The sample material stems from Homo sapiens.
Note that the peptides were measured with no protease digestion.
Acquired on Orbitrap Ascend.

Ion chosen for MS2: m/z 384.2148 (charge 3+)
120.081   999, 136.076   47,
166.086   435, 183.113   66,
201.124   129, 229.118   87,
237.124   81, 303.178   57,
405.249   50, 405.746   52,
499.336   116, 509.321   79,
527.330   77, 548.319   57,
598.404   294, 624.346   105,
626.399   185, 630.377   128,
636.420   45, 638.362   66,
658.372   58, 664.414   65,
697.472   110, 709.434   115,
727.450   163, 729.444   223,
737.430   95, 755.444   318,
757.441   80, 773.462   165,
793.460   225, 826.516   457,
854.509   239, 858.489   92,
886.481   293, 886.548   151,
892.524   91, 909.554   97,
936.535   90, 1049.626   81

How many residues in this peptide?
The peptide has 9 residues.

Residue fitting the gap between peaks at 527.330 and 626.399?
The gap equals 99.069 and corresponds to valine (V), which has a residue mass of 99.068.

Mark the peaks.
166.086 y1 +F, 527.330 b4, 626.399 b5 +V, 755.444 b6 +E, 854.509 b7 +V, 509.321 b4-H2O, 737.430 b6-H2O, 499.336 a4, 598.404 a5, 727.450 a6, 826.516 a7, 120.081 imm F

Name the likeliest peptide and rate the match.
{"REKIVEVMF": "almost certain, 99%"}

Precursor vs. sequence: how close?
Computed m/z 384.2145, giving +0.8 ppm error.

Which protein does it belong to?
Actin-related protein 2 (ACTR2, P61160), residues 120 to 128.